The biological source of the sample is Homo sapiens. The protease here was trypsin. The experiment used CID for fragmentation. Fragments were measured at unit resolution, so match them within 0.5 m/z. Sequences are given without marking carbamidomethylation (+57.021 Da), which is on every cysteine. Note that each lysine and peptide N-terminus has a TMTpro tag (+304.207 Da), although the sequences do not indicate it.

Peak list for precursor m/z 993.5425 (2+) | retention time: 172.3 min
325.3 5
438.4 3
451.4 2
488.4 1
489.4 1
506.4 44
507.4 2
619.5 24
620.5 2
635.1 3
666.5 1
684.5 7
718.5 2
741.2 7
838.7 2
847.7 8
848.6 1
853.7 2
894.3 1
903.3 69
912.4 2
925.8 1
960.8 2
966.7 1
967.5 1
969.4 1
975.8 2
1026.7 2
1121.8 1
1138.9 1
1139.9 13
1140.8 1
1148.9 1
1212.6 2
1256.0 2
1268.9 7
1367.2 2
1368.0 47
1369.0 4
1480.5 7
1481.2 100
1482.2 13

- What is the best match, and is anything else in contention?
  GFSELSTLEVLPQVY, 0.99

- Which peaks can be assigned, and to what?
  506.4 -> y4, 619.5 -> y5, 718.5 -> y6, 847.7 -> y7, 960.8 -> y8, 1026.7 -> b7, 1139.9 -> b8, 1268.9 -> b9, 1368.0 -> b10, 1481.2 -> b11, 507.4 -> y4 isotope, 620.5 -> y5 isotope, 848.6 -> y7 isotope, 1140.8 -> b8 isotope, 1369.0 -> b10 isotope, 1482.2 -> b11 isotope

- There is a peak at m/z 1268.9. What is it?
  m/z 1268.9 = b9; the first 9 residues (GFSELSTLE), charge 1+.